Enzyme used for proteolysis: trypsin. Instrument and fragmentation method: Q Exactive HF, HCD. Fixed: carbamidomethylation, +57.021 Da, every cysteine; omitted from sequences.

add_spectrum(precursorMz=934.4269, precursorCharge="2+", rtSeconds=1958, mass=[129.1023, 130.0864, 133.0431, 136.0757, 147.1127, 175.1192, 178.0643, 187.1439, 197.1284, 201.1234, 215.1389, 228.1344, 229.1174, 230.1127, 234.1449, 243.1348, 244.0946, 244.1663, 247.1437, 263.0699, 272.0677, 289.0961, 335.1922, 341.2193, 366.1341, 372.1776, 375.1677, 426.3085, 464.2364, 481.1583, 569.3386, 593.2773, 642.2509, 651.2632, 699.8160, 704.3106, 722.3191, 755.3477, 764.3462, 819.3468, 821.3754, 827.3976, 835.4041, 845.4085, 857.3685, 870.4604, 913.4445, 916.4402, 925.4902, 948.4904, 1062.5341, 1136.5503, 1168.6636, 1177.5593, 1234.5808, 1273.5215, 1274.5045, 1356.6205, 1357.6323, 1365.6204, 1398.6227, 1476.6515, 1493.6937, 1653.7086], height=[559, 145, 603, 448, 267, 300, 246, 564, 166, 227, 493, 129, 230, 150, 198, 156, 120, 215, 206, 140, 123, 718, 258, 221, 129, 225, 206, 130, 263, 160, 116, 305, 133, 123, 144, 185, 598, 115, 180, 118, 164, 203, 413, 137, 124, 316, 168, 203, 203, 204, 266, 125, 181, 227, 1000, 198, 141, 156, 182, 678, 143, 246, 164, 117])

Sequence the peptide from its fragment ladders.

A neutral mass of 1866.839 Da follows from the precursor at m/z 934.4269 with charge 2+.

y ladder, read from the C-terminal end, beginning with water plus a proton (19.018):
y1 147.1127: +128.0949 = K
y2 234.1449: +87.0322 = S
y3 335.1922: +101.0473 = T
y4 464.2364: +129.0442 = E
y5 593.2773: +129.0409 = E
y6 722.3191: +129.0418 = E
y7 835.4041: +113.0850 = L/I
y8 948.4904: +113.0863 = L/I
y9 1062.5341: +114.0437 = N
y10 1177.5593: +115.0252 = D
y11 1234.5808: +57.0215 = G
y12 1365.6204: +131.0396 = M
y14 1653.7086: +288.0882 = a mass that would fit C(+57.02) + Q
Taking the last y ion from MH+ leaves 214.14 = a mass that would fit L/I + T

b series, read from the N-terminus, beginning at a proton (1.007):
b2 215.1389: +214.1316 = a mass that would fit L/I + T
b3 375.1677: +160.0288 = C(+57.02)

Between the cleavages of b 375.1677 and y 1365.6204, by the precursor mass: 128.07 = Q

Sequence with mass gaps: {214.1316}CQMGDNLLEEETSK. Any L could be I.

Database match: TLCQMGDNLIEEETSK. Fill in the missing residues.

214.1316 = TL (calculated 214.132)
Its calculated mass is 1866.834 Da, and the precursor gives 1866.839.

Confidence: very strong, 99%
Fragment annotation:
1234.5808 → y11
289.0961 → CQ internal
1365.6204 → y12
133.0431 → Imm-C(cam)
722.3191 → y6
187.1439 → a2
129.1023 → y1-H2O
215.1389 → b2
835.4041 → y7
593.2773 → y5
147.1127 → y1
1062.5341 → y9
464.2364 → y4
335.1922 → y3
1476.6515 → y13-NH3
1177.5593 → y10
372.1776 → IEE internal
341.2193 → NLI internal
375.1677 → b3
948.4904 → y8
234.1449 → y2
704.3106 → y6-H2O
197.1284 → b2-H2O
243.1348 → IE internal
130.0864 → y1-NH3
228.1344 → NL internal
1653.7086 → y14